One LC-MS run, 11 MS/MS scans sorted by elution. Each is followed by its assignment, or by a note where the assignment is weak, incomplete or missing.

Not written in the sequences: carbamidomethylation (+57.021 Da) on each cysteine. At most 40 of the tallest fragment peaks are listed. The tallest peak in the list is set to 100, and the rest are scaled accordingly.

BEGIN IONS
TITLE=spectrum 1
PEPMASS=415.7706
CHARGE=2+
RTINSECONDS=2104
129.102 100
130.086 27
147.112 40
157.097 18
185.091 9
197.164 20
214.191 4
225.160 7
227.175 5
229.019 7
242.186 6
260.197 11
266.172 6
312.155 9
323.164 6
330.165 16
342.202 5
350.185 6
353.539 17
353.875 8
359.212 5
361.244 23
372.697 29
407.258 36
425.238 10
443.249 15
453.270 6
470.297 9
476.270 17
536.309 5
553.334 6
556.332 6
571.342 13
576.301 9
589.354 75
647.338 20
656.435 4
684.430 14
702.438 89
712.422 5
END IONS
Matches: {"KLLDTLK": "confident"}
PTMs: none
Molecular formula: C38H71N9O11
Theoretical neutral mass: 829.5273 Da
Explained intensity: 75%
From protein: Syntaxin-binding protein 1 (STXBP1, P61764)
Identified fragments:
y1-18	129.102
y1-17	130.086
y1	147.112
a2	214.191
b2-17	225.160
int(LL)	227.175
b2	242.186
y2	260.197
int(LDT-18)	312.155
int(LDT)	330.165
int(LLD)	342.202
y3	361.244
prec-17^2+	407.258
int(LLDT)	443.249
b4-17	453.270
b4	470.297
y4	476.270
b5-18	553.334
b5	571.342
y5	589.354
a6	656.435
b6	684.430
y6	702.438

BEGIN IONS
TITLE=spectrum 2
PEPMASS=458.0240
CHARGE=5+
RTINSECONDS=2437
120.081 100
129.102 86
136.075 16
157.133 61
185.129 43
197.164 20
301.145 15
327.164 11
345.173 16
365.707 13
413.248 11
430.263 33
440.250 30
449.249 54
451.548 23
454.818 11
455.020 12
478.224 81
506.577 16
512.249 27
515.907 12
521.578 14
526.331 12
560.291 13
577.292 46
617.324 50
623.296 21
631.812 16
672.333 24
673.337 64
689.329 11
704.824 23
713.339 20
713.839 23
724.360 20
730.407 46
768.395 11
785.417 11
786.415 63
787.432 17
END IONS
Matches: {"KREYEIDGRDYHFVSSRE": "fairly confident"}
PTMs: none
Molecular formula: C99H148N30O33
Theoretical neutral mass: 2285.0825 Da
Explained intensity: 35%
From protein: Disks large homolog 4 (DLG4, P78352)
Identified fragments:
immonium F	120.081
immonium Y	136.075
y11^3+	451.548
y4	478.224
b12^3+	521.578
y5	577.292
b10-17^2+	623.296
b10^2+	631.812
b5-17	689.329
b11-17^2+	704.824
b11^2+	713.339
b11^2+ 13C	713.839
y6	724.360

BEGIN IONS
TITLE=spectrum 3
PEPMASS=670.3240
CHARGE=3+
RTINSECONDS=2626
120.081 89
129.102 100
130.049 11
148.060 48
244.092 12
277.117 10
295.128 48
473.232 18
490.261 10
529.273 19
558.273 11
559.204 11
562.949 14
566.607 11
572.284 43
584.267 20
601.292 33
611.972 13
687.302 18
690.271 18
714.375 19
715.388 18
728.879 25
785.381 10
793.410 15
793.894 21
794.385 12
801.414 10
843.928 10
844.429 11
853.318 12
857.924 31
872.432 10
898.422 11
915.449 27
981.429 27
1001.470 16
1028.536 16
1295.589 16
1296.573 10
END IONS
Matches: {"KTQDQISNIKYHEEFE": "confident"}
PTMs: none
Molecular formula: C88H133N23O31
Theoretical neutral mass: 2007.9538 Da
Explained intensity: 55%
From protein: LIM and SH3 domain protein 1 (LASP1, Q14847)
Identified fragments:
immonium F	120.081
y1-18	130.049
y1	148.060
int(QD)	244.092
y2-18	277.117
y2	295.128
b4	473.232
b5-17	584.267
b5	601.292
y5	690.271
b6	714.375
b12^2+	728.879
b7	801.414
b14^2+	857.924
b8-17	898.422
b8	915.449
y7	981.429
b9	1028.536
y10	1295.589

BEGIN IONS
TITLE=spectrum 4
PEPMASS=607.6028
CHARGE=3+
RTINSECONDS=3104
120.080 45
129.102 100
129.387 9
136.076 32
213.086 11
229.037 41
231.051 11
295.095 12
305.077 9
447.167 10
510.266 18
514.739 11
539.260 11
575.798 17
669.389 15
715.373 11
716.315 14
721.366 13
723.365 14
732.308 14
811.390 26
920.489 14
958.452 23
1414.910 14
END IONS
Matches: {"KAPQEADAFMGVESGHM(+15.99)": "fairly confident", "KAPQEADAFM(+15.99)GVESGHM": "doubtful"}
Same sequence; the site is what is uncertain.
PTMs: oxidation on M17
Molecular formula: C76H117N21O27S2
Theoretical neutral mass: 1819.7869 Da
Explained intensity: 24%
From protein: Microtubule-associated protein 2 (MAP2, P11137)
Identified fragments (first sequence):
immonium F	120.080
y4	447.167
y7	732.308
b8	811.390
b9	958.452

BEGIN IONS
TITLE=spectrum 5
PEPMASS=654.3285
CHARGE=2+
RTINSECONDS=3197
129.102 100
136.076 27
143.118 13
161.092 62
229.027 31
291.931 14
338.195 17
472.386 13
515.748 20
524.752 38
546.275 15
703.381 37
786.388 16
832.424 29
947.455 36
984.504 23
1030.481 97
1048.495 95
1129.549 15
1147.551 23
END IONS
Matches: {"KSLGM(+15.99)AVEDTVAA": "fairly confident"}
PTMs: oxidation on M5
Molecular formula: C54H94N14O21S
Theoretical neutral mass: 1306.6439 Da
Explained intensity: 63%
From protein: Ketimine reductase mu-crystallin (CRYM, Q14894)
Identified fragments:
y2	161.092
b10-18^2+	515.748
b10^2+	524.752
b7	703.381
b8	832.424
b9	947.455
b10-64	984.504
b10-18	1030.481
b10	1048.495
b11-18	1129.549

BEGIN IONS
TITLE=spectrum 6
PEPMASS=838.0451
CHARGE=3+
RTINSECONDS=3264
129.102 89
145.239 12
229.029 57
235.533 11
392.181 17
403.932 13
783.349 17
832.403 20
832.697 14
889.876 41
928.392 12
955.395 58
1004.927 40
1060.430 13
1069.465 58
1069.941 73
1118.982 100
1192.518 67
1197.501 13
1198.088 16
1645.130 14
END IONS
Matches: {"KFVEVMSEYNATQSDYRERC": "fairly confident"}
PTMs: only the fixed ones
Molecular formula: C106H162N30O37S2
Theoretical neutral mass: 2511.1159 Da
Explained intensity: 47%
From protein: Syntaxin-1A (STX1A, Q16623)
Identified fragments:
y5^2+	392.181
y5	783.349
y14^2+	889.876
y15^2+	955.395
y16^2+	1004.927
y18^2+	1118.982
y19^2+	1192.518
y9-17	1197.501

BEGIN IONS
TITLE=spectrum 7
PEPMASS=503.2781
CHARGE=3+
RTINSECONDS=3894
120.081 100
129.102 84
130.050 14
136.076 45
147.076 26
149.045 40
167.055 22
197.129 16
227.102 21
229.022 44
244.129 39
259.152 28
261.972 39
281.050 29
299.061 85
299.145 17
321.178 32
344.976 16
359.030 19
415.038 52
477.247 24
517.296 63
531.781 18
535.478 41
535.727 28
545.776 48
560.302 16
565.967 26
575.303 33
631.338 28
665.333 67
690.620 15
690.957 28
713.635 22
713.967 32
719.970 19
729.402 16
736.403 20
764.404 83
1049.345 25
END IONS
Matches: {"KLEMYVLNPVKSS": "fairly confident"}
PTMs: none
Molecular formula: C68H114N16O20S
Theoretical neutral mass: 1506.8116 Da
Explained intensity: 27%
From protein: Microtubule-associated protein 1B (MAP1B, P46821)
Identified fragments:
immonium Y	136.076
y5^2+	259.152
y3	321.178
y5	517.296
y10-18^2+	560.302
y6	631.338
b5	665.333
a6	736.403
b6	764.404

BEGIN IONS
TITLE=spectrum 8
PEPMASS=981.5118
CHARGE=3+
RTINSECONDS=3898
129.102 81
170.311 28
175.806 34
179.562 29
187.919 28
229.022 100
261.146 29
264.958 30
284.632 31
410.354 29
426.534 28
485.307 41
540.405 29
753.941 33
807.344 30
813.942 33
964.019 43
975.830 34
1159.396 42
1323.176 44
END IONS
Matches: unassigned

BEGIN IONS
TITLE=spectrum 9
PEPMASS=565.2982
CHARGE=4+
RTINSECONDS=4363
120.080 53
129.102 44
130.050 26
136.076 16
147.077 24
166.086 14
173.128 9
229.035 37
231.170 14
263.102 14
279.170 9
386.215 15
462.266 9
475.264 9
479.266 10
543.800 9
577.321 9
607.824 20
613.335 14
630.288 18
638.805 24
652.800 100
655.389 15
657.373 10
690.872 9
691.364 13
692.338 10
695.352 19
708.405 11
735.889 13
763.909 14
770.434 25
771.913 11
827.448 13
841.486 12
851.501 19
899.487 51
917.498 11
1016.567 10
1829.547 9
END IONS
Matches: {"KTVRHGFPYQPSALAFDPVQ": "fairly confident"}
PTMs: none
Molecular formula: C105H156N28O28
Theoretical neutral mass: 2257.1644 Da
Explained intensity: 22%
From protein: Syntaxin-binding protein 5 (STXBP5, Q5T5C0)
Identified fragments:
immonium F	120.080
y1-17	130.050
immonium Y	136.076
y1	147.077
b8^2+	462.266
b9^2+	543.800
b10^2+	607.824
b15^2+	827.448

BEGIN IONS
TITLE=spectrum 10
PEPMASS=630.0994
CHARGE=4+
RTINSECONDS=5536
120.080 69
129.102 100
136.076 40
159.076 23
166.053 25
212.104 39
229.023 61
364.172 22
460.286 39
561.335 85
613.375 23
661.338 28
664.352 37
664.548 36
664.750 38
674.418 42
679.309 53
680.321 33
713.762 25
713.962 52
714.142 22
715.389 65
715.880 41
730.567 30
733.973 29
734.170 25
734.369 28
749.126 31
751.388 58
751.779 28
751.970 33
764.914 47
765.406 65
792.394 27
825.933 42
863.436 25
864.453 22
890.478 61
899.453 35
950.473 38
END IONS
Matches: {"KLKEPSIKCVDMVVSELTATIR": "fairly confident"}
PTMs: only the fixed ones
Molecular formula: C109H193N29O34S2
Theoretical neutral mass: 2516.3706 Da
Explained intensity: 13%
From protein: Isoform 2 of Dynamin-1 (DNM1, Q05193-2)
Identified fragments:
y4	460.286
y5	561.335
y6	674.418
b13^2+	764.914

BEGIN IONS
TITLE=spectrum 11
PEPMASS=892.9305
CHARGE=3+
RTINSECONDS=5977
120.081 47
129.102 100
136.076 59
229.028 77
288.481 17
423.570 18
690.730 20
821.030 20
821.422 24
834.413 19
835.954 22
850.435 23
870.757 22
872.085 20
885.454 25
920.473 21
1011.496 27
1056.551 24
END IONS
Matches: no reliable match

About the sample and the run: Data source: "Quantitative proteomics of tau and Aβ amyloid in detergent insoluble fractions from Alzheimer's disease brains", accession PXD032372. Sample species: Homo sapiens. The protease here was Lys-N. Recorded with HCD fragmentation (instrument: Orbitrap Eclipse).